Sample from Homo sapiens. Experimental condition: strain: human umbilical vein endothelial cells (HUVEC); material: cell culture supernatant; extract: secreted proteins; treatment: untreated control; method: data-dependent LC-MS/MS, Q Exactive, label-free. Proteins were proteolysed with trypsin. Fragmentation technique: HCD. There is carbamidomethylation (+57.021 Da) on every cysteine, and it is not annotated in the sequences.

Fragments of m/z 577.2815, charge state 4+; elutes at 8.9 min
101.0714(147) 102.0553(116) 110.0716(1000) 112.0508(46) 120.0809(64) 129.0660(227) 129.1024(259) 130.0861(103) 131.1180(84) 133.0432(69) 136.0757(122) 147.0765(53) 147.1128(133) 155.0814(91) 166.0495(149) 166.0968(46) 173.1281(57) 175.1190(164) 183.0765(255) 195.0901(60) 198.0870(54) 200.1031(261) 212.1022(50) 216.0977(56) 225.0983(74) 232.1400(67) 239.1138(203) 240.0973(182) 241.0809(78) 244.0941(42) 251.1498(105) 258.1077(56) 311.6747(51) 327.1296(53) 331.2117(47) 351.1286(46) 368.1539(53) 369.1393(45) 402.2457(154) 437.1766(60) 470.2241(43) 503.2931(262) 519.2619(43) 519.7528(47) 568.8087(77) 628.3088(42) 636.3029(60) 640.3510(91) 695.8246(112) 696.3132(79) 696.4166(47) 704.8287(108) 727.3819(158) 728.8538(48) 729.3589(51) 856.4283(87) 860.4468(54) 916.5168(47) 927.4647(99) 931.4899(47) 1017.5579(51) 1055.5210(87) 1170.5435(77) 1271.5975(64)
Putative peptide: AQEQQSLIHTN[Deamidated]QAESHTAVGR
Confidence in the match: 95%
Other candidates: AQEQQSLIHTNQ[Deamidated]AESHTAVGR (5%)
Molecular formula: C94H152N32O36
Precursor neutral mass: 2305.097 Da
Residues whose order the peaks leave open: A1-Q2, E3-I8
Identified fragments, taking the likeliest candidate:
175.1190	y1
232.1400	y2
331.2117	y3
402.2457	y4
503.2931	y5
640.3510	y6
727.3819	y7
856.4283	y8
927.4647	y9
1055.5210	y10
1170.5435	y11
1271.5975	y12
636.3029	y12++
704.8287	y13++
470.2241	y13+++
200.1031	b2
311.6747	y6-H2O++
519.2619	y10-H2O++
519.7528	y10-NH3++
695.8246	y13-H2O++
696.3132	y13-NH3++
183.0765	b2-NH3
198.0870	int(QS-H2O)
216.0977	int(QS)
225.0983	int(SH)
239.1138	int(HT)
240.0973	int(QE-H2O)
244.0941	int(N[Deamidated]Q)
251.1498	int(IH)
258.1077	int(QE)
101.0714	imm Q
102.0553	imm E
110.0716	imm H